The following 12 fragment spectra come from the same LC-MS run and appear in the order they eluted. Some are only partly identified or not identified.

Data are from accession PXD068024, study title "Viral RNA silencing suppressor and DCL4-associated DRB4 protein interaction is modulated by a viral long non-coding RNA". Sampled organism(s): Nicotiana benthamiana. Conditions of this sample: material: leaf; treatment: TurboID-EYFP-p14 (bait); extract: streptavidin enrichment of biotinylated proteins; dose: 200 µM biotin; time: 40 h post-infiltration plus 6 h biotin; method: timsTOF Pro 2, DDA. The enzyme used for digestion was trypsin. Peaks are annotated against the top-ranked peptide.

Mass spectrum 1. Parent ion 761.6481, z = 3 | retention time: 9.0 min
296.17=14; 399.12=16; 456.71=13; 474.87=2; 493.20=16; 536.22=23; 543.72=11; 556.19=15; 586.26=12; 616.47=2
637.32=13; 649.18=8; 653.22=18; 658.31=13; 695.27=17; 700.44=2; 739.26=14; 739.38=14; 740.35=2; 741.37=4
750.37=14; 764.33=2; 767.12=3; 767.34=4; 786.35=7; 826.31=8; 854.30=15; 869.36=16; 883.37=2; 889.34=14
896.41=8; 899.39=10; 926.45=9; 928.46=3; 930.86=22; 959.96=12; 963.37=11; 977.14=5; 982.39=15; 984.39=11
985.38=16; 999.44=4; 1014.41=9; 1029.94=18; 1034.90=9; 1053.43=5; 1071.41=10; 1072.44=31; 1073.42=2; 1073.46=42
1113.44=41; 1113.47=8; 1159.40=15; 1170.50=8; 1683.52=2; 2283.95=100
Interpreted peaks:
- 899.39: y8
- 1014.41: y9 +D
- 1071.41: y10 +G
- 536.22: y10++
- 1170.50: y11 +V
- 930.86: y17++
- 1029.94: y19++ +VV
- 869.36: b8
- 984.39: b9 +D
- 1113.44: b10 +E
- 637.32: y6-H2O
- 767.34: y7-NH3
- 1053.43: y10-H2O
- 296.17: a3
Call: SHVVDESDDEVGDDENDAHAK, probability 90%
Precursor mass error: +0.8 ppm
Cleavages seen: 8 of 20

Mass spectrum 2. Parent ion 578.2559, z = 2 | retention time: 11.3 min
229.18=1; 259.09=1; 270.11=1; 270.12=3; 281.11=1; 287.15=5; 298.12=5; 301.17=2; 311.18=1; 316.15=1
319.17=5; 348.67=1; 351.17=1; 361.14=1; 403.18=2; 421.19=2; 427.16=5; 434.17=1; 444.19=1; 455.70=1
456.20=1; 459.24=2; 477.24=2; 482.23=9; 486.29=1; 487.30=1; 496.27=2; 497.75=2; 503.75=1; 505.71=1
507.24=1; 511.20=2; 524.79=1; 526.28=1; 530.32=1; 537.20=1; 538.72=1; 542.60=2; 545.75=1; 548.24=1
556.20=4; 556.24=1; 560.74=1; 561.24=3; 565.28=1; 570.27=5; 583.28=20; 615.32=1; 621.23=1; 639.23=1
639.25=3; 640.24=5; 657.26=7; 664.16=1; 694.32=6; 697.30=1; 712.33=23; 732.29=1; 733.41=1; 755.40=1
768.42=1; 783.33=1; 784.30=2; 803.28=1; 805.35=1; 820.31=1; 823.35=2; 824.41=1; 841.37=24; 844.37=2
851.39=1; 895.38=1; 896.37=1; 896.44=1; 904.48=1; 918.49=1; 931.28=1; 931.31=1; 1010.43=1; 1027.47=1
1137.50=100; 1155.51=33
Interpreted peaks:
- 319.17: y3 +GSR
- 482.23: y4 +Y
- 583.28: y5 +T
- 712.33: y6 +E
- 841.37: y7 +E
- 421.19: y7++
- 301.17: y3-H2O
- 565.28: y5-H2O
- 694.32: y6-H2O
- 1010.43: y8-NH3
- 505.71: y8-NH3++
- 298.12: b2-NH3
- 427.16: b3-NH3
- 556.20: b4-NH3
- 820.31: b6-NH3
- 287.15: a2
- 1155.51: precursor
Call: QWEETYGSR, probability 99%
Precursor mass error: -1.7 ppm
Cleavages seen: 5 of 8

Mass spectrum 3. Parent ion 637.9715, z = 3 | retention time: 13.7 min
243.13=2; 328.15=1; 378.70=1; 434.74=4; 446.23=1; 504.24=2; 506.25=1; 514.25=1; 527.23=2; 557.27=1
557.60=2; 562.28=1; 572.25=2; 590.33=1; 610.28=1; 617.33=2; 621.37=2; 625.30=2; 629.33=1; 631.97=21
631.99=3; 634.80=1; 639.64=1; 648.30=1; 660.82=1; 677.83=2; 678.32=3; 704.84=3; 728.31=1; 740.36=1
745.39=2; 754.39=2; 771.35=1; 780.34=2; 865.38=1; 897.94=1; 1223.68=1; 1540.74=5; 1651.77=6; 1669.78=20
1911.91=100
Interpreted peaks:
- 504.24: y4
- 617.33: y5 +L
- 754.39: y6 +H
- 677.83: y11++
- 1540.74: y13 +GE
- 1669.78: y14 +E
- 557.27: y14+++
- 648.30: b11++
- 704.84: b12++ +L
- 740.36: b13++ +A
- 1651.77: y14-H2O
- 631.97: precursor-H2O+++
- 1911.91: precursor
- 557.60: y14+++ 13C
Call: EIEGEDTRDLHLAEER, probability 90%
Precursor mass error: -2.3 ppm
Cleavages seen: 7 of 15

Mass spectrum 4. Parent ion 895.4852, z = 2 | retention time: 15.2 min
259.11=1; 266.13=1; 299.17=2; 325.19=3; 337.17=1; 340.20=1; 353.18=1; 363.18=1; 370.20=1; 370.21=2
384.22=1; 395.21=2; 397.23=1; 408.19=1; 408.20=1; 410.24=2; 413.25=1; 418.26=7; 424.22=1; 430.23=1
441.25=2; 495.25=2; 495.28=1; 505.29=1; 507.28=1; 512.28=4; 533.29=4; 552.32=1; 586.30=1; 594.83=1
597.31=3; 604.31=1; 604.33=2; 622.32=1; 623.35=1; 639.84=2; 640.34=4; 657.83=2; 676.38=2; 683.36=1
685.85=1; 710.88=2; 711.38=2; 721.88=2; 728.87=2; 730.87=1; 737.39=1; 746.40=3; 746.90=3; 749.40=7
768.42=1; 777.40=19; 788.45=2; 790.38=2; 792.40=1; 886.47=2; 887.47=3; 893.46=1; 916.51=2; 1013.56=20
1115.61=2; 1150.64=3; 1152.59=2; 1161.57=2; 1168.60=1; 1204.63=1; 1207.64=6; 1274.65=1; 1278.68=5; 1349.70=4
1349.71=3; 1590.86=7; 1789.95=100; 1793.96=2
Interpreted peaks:
- 418.26: y4
- 533.29: y5 +D
- 604.33: y6 +A
- 788.45: y8 +IA
- 916.51: y9 +Q
- 1013.56: y10 +P
- 507.28: y10++
- 1150.64: y11 +H
- 1207.64: y12 +G
- 1278.68: y13 +A
- 639.84: y13++
- 1349.71: y14 +A
- 710.88: y15++ +A
- 746.40: y16++ +A
- 1590.86: y17 +V
- 299.17: b3 +AQV
- 370.21: b4 +A
- 441.25: b5 +A
- 512.28: b6 +A
- 640.34: b8 +AG
- 777.40: b9 +H
- 1115.61: b12 +PQI
- 737.39: y16-H2O++
- 353.18: b4-NH3
- 424.22: b5-NH3
- 495.25: b6-NH3
- 622.32: b8-H2O
- 413.25: a5
- 886.47: precursor-H2O++
- 1789.95: precursor
- 266.13: int AGH
- 363.18: int HPQ
- 410.24: int PQIA
- 711.38: y15++ 13C
- 746.90: y16++ 13C
Call: AQVAAAAGHPQIAADSLAK, probability 99%
Precursor mass error: +4.2 ppm
Cleavages seen: 14 of 18

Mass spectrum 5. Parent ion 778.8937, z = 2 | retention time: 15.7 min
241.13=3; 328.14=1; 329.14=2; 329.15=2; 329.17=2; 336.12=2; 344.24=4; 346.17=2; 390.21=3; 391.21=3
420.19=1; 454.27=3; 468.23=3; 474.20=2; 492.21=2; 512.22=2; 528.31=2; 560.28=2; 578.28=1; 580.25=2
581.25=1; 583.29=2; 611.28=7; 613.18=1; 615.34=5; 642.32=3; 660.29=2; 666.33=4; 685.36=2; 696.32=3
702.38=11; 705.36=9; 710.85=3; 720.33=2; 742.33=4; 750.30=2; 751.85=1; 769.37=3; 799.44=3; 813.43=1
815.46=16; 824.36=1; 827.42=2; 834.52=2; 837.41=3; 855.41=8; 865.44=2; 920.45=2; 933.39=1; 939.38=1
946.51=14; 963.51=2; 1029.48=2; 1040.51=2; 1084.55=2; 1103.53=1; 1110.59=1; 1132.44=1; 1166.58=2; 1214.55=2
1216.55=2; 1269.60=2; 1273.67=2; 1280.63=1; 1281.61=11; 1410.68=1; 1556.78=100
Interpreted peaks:
- 528.31: y5
- 615.34: y6 +S
- 702.38: y7 +S
- 815.46: y8 +I
- 946.51: y9 +M
- 1166.58: y11 +GY
- 1281.61: y12 +D
- 705.36: y13++ +K
- 611.28: b5
- 742.33: b6 +M
- 855.41: b7 +I
- 1029.48: b9 +SS
- 1214.55: b11 +GQ
- 1410.68: b13 +PV
- 454.27: y4-NH3
- 685.36: y7-NH3
- 583.29: a5
- 1556.78: precursor
- 336.12: int DGY
Call: FKDGYMISSGQPVK, probability 99%
Precursor mass error: +1.5 ppm
Cleavages seen: 10 of 13

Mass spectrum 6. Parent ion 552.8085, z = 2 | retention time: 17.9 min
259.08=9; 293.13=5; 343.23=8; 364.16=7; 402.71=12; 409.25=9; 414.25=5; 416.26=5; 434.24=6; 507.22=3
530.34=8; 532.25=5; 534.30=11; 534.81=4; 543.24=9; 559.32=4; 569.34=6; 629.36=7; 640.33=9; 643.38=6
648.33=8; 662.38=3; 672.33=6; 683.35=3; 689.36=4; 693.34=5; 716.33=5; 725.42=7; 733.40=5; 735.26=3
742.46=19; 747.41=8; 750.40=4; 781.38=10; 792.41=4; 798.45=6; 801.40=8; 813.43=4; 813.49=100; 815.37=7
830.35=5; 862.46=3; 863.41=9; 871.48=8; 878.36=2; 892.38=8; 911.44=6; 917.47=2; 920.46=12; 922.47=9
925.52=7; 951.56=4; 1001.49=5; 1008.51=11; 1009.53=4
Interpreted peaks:
- 416.26: y4
- 742.46: y7 +VNI
- 813.49: y8 +A
- 689.36: b6
- 672.33: b6-NH3
Call: YQAVNIVAAR, probability 90%
Precursor mass error: -5.7 ppm
Cleavages seen: 3 of 9

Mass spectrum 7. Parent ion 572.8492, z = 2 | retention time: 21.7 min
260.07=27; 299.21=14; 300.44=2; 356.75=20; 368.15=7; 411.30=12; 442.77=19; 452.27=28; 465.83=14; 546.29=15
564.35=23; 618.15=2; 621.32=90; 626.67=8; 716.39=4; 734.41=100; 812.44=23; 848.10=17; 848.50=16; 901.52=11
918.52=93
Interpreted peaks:
- 621.32: y6
- 734.41: y7 +L
- 918.52: y9 +AL
- 411.30: b4
- 546.29: y5-H2O
- 716.39: y7-H2O
Call: ILALLGSSDKK, probability 90%
Precursor mass error: -2.2 ppm
Cleavages seen: 3 of 10

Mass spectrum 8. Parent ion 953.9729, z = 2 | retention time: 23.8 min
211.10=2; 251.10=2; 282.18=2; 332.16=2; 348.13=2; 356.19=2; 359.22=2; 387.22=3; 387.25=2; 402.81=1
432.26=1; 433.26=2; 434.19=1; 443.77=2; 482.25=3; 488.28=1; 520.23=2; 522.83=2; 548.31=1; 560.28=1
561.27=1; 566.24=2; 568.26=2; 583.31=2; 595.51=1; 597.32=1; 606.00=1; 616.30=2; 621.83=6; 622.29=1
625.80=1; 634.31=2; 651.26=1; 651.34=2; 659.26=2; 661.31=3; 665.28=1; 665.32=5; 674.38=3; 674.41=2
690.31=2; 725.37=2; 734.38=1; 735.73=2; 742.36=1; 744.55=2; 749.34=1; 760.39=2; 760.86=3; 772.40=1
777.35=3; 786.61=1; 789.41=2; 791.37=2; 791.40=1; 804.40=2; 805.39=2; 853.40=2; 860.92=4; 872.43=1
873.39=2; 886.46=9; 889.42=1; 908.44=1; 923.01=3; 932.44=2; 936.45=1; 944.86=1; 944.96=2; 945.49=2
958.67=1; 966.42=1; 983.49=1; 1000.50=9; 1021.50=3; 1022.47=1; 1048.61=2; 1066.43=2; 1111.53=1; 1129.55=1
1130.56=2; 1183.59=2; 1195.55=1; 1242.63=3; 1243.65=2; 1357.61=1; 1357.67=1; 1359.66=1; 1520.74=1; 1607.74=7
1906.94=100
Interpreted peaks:
- 432.26: y3 +KER
- 674.38: y5 +IE
- 789.41: y6 +D
- 886.46: y7 +P
- 1000.50: y8 +N
- 1129.55: y9 +E
- 1242.63: y10 +L
- 621.83: y10++
- 1357.67: y11 +D
- 1520.74: y12 +Y
- 760.86: y12++
- 1607.74: y13 +S
- 860.92: y14++ +I
- 387.22: b4
- 665.32: b6 +YD
- 1021.50: b9 +LEN
- 772.40: y6-NH3
- 983.49: y8-NH3
- 1111.53: y9-H2O
- 282.18: b3-H2O
- 760.39: b7-H2O
- 889.42: b8-H2O
- 944.96: precursor-H2O++
- 1906.94: precursor
Call: VSISYDLENPDIEKER, probability 99%
Precursor mass error: -0.4 ppm
Cleavages seen: 11 of 15

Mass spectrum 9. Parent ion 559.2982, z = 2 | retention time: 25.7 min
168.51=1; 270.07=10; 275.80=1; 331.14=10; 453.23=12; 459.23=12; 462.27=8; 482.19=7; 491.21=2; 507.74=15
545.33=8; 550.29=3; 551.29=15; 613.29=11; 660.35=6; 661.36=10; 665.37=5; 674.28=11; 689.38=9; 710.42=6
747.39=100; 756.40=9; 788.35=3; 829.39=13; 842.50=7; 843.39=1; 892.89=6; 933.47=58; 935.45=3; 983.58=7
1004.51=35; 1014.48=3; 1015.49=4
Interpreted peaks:
- 545.33: y5
- 660.35: y6 +D
- 747.39: y7 +S
- 933.47: y8 +W
- 1004.51: y9 +A
- 550.29: precursor-H2O++
Call: LAWSDGEVIK, probability 50% / LAWSDGEVLK, probability 50%

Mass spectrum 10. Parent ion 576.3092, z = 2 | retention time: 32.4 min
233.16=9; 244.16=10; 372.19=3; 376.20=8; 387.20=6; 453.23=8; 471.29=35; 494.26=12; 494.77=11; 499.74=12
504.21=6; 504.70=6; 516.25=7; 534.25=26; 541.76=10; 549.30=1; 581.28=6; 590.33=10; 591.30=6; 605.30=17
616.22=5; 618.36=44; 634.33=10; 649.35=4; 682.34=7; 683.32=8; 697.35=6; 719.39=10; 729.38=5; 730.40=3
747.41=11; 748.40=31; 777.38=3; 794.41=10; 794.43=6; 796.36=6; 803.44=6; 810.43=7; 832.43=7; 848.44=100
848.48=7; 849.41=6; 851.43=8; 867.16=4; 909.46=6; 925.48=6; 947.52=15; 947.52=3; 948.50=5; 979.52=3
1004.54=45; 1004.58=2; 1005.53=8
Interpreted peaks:
- 471.29: y4
- 618.36: y5 +F
- 747.41: y6 +E
- 848.44: y7 +T
- 947.52: y8 +V
- 1004.54: y9 +G
- 534.25: b5
- 794.41: b7 +FI
- 729.38: y6-H2O
- 494.26: y9-NH3++
- 387.20: b4-H2O
- 516.25: b5-H2O
Call: FGVTEFINPK, probability 99%
Precursor mass error: +1.4 ppm
Cleavages seen: 7 of 9

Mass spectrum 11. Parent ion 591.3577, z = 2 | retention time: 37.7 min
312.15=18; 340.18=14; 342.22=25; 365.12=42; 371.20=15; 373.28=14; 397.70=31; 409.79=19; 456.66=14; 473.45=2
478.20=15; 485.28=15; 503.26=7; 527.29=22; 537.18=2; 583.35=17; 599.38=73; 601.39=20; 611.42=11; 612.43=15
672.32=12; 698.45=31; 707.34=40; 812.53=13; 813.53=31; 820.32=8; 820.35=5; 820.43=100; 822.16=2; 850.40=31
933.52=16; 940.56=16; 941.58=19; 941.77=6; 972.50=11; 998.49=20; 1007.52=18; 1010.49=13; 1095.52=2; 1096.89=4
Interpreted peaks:
- 373.28: y3 +LLK
- 599.38: y5 +PE
- 698.45: y6 +V
- 940.56: y8 +EL
- 583.35: b5
Call: LQELVPELLK, probability 90%
Precursor mass error: -5.0 ppm
Cleavages seen: 4 of 9

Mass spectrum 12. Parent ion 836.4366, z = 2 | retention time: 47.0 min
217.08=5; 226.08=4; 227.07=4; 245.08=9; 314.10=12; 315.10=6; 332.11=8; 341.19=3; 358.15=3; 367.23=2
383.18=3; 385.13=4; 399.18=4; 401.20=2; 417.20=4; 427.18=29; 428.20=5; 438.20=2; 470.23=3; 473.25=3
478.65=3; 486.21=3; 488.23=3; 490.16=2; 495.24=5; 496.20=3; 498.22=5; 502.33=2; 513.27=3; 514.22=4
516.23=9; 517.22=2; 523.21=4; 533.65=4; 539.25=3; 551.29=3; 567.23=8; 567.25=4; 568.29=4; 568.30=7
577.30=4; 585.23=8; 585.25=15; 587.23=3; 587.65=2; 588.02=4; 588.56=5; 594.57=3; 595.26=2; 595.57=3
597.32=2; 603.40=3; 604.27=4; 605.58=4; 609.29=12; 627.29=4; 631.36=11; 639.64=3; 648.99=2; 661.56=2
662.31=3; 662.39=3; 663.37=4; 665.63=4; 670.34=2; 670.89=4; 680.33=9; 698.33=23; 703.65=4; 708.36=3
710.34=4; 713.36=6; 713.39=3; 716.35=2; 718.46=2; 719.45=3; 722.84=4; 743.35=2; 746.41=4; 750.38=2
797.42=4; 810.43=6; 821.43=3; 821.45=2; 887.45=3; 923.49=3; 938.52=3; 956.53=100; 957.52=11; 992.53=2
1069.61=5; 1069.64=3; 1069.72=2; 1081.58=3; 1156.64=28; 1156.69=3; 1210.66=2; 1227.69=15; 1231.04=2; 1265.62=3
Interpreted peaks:
- 502.33: y4
- 631.36: y5 +E
- 956.53: y8 +PID
- 1069.61: y9 +L
- 1156.64: y10 +S
- 1227.69: y11 +A
- 670.89: y12++ +I
- 245.08: b2 +DE
- 332.11: b3 +S
- 516.23: b5 +IA
- 716.35: b7 +SL
- 938.52: y8-H2O
- 1210.66: y11-NH3
- 227.07: b2-H2O
- 314.10: b3-H2O
- 427.18: b4-H2O
- 498.22: b5-H2O
- 585.25: b6-H2O
- 698.33: b7-H2O
- 1265.62: b12-H2O
- 217.08: a2
- 401.20: int ESIA
Call: DESIASLPIDELIEK, probability 99%
Precursor mass error: -1.7 ppm
Cleavages seen: 8 of 14